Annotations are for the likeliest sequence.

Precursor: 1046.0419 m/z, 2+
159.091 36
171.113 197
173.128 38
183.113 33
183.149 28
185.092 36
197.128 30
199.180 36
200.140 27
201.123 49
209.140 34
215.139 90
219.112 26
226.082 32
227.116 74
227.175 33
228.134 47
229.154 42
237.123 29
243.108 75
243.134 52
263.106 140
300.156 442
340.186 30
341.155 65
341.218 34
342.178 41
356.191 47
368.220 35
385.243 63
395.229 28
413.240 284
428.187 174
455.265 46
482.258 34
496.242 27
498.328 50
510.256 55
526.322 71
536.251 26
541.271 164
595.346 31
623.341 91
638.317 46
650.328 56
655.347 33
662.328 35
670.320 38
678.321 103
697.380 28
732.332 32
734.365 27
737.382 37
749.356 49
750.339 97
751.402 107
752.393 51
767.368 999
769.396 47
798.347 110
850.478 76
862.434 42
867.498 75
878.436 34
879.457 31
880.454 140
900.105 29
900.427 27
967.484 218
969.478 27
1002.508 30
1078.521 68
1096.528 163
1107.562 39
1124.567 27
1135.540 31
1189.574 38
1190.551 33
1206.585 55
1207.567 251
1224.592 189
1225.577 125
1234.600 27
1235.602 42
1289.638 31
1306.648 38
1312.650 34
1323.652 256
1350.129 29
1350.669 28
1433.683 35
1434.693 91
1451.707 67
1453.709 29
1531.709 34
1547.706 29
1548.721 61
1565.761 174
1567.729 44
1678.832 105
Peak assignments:
227.116 → y2 +HA
341.155 → y3 +N
428.187 → y4 +S
541.271 → y5 +L
670.320 → y6 +E
767.368 → y7 +P
880.454 → y8 +L
967.484 → y9 +S
1096.528 → y10 +E
1224.592 → y11 +Q
1323.652 → y12 +V
662.328 → y12++
1451.707 → y13 +Q
1565.761 → y14 +N
1678.832 → y15 +L
171.113 → b2 +GI
300.156 → b3 +E
413.240 → b4 +I
526.322 → b5 +L
867.498 → b8 +NQV
749.356 → y7-H2O
750.339 → y7-NH3
862.434 → y8-H2O
1078.521 → y10-H2O
1206.585 → y11-H2O
1207.567 → y11-NH3
1306.648 → y12-NH3
1433.683 → y13-H2O
1434.693 → y13-NH3
1548.721 → y14-NH3
395.229 → b4-H2O
623.341 → b6-NH3
751.402 → b7-NH3
850.478 → b8-NH3
1107.562 → b10-NH3
385.243 → a4
498.328 → a5
173.128 → internal SL-CO
183.113 → internal SL-H2O
199.180 → internal IL-CO
200.140 → internal LN-CO
201.123 → internal SL
215.139 → internal IE-CO
227.175 → internal IL
228.134 → internal LN
243.108 → internal NQ
243.134 → internal IE
340.186 → internal LPE
341.218 → internal ILN
342.178 → internal NQV
356.191 → internal LNQ
455.265 → internal LNQV
678.321 → internal PELSNH
Peptide call: GIEILNQVQESLPELSNHA
P(correct): 99%
Close rivals: none found
PTMs: none
Formula: C90H147N25O32
Calculated monoisotopic mass: 2090.0644 Da
Error: +2.3 ppm
Share of listed intensity explained: 76%
Cleavages seen: 16 of 18
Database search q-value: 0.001
Protein: Inter-alpha-trypsin inhibitor heavy chain H1 (ITIH1, P19827)
Protein positions: 377-395
Cleavage: one end was not made by the enzyme
Stretches of unproven order: G1-I2, H18-A19

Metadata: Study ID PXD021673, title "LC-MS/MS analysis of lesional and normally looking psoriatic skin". The analysed material came from Homo sapiens. Recorded for this sample: material: healthy skin; clinical group: healthy volunteer. Enzyme: trypsin. Measured on Q Exactive (HCD).